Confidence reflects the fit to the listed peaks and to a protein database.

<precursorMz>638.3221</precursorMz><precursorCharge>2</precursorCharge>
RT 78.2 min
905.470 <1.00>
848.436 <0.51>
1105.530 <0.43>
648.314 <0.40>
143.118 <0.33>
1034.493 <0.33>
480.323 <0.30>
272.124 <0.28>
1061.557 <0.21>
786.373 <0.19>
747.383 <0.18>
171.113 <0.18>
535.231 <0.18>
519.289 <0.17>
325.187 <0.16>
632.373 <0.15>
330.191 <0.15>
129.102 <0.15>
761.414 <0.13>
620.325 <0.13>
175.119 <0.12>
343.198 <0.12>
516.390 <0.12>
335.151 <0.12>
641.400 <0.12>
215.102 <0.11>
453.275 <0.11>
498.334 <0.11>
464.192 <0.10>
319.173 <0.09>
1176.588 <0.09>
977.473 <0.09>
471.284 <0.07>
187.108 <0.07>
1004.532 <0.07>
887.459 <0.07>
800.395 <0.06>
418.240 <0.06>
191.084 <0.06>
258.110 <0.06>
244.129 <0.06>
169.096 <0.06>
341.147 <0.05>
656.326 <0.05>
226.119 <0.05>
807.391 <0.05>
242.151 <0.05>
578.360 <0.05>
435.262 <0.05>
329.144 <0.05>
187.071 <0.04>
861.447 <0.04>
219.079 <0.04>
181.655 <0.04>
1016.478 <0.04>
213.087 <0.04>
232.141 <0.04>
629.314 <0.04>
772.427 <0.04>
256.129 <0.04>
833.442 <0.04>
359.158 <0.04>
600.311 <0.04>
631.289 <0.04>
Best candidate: AVAGETVLAEC(cam)R [0.99]
PTMs: carbamidomethylation on C11
Molecular formula: C52H90N16O19S
Calculated mass: 1274.6289 Da
Mass error: +0.6 ppm
Bond coverage: 10 of 11
From protein: Phosphatidylserine decarboxylase proenzyme (psd, P9WHQ5)
Taxon: Mycobacterium tuberculosis
Measured neutral mass: 1274.630 Da
Fragment assignments:
| m/z | ion |
|---|---|
| 848.44 | y7 |
| 1105.53 | y10 |
| 648.31 | y5 |
| 143.12 | a2 |
| 1034.49 | y9 |
| 747.38 | y6 |
| 171.11 | b2 |
| 535.23 | y4 |
| 175.12 | y1 |
| 335.15 | y2 |
| 464.19 | y3 |
| 977.47 | y8 |
| 258.11 | AGE internal |
| 242.15 | b3 |
| 1016.48 | y9-H2O |
| 629.31 | parent-H2O 2+ |
| 359.16 | AGET internal |
| 631.29 | y5-NH3 |
Likely interfering peptide: VDGVGSELTVSGR [z=2] - b2 215.10, y2 232.14, b3 272.12, y3 319.17, y4 418.24, y5 519.29, y6 632.37, y7 761.41, y9 905.47, y10 1004.53, y11 1061.56, y12 1176.59

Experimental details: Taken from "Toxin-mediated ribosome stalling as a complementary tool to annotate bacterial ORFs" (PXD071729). The sample was obtained from Mycobacterium tuberculosis H37Rv. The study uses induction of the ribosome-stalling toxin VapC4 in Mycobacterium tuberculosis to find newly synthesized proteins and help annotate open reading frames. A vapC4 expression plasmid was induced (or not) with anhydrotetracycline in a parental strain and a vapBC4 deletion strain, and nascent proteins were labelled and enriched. The proteins underwent trypsin digestion. Instrument: Orbitrap Eclipse.